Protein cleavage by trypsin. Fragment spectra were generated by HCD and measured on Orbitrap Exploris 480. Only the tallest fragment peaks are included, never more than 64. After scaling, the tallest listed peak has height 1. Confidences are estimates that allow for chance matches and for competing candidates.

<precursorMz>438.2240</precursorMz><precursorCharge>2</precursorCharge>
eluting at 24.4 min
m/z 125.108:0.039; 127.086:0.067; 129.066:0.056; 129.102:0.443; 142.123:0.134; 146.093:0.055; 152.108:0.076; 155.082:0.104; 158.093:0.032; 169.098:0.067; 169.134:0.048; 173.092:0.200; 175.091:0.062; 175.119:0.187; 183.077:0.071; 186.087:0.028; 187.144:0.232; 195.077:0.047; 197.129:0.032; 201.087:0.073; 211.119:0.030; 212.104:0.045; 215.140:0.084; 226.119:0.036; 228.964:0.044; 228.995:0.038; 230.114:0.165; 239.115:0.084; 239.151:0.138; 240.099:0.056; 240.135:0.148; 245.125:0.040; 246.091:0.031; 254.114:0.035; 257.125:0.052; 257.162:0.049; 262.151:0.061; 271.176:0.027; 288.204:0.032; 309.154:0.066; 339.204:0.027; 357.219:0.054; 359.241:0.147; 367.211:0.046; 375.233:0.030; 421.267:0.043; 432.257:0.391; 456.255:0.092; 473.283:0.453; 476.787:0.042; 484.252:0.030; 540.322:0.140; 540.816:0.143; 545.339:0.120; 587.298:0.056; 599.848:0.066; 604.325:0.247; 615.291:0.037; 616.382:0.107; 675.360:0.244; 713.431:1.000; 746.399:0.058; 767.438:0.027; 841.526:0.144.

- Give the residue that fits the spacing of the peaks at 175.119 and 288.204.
  The observed gap, 113.085, agrees with the residue mass of leucine or isoleucine (L/I), 113.084.

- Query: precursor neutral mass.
  First m/z − 1.00728, then × 2: 874.433 Da.

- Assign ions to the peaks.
  y1 +R = 175.119; y2 +L = 288.204; y3 +A = 359.241; y4 +N = 473.283; y5 +M = 604.325; y6 +A = 675.360; y7 +A = 746.399; b2 +EA = 201.087; y1-NH3 = 158.093; y2-NH3 = 271.176; y4-NH3 = 456.255; y5-NH3 = 587.298; b2-H2O = 183.077; b3-H2O = 254.114; a2 = 173.092

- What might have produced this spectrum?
  EAAMNALR
Match confidence: high

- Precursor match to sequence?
  The error is +0.4 ppm, given a calculated m/z of 438.2238.

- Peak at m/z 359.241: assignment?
  mz=359.241; ion=y3; description=the last 3 residues (ALR), charge 1+